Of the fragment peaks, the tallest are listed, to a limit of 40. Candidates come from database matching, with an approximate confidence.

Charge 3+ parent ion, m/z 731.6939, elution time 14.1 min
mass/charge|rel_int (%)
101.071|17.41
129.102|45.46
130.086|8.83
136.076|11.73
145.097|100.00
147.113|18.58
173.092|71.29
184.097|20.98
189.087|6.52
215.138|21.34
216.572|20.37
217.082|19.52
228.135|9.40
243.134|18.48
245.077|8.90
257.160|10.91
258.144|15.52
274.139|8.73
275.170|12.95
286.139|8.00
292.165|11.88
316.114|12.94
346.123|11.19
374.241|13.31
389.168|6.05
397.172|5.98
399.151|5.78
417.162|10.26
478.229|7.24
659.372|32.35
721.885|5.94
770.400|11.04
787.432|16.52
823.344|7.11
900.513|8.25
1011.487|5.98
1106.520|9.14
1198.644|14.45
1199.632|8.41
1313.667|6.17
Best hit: TATDEAYKDPSNLQGK[Succinyl]VQK, probability 0.99
Modifications: succinylation on K16
Elemental formula: C93H149N25O36
Theoretical neutral mass: 2192.0597 Da
Error: +0.1 ppm
Bonds covered: 11 of 18
Species: Mus musculus
Residues the ladder does not order: T1-A2, E5-K8, P10-N12, G15-K16
Marked peaks: y1 at 147.11, y2 at 275.17, y3 at 374.24, y5 at 659.37, y6 at 787.43, y7 at 900.51, y10 at 1198.64, y11 at 1313.67, b2 at 173.09, b3 at 274.14, b4 at 389.17, y1-18 at 129.10, y1-17 at 130.09, y2-18 at 257.16, y2-17 at 258.14, y6-17 at 770.40, a2 at 145.10, TD-28 internal at 189.09, TD internal at 217.08, NL internal at 228.14, DE internal at 245.08, GK[Succinyl] internal at 286.14, YK internal at 292.17, DEA internal at 316.11, TDE internal at 346.12, ATDE internal at 417.16, AYKD internal at 478.23, imm. Q at 101.07, imm. Y at 136.08

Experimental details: Organism: Mus musculus. Sample details: strain: C57BL/6; material: brain tissue; treatment: sham (saline injection); time: 3 days after surgery; extract: succinyllysine-enriched peptides. Peptides were generated by digestion with trypsin. How were the spectra acquired? On Q Exactive HF, using HCD.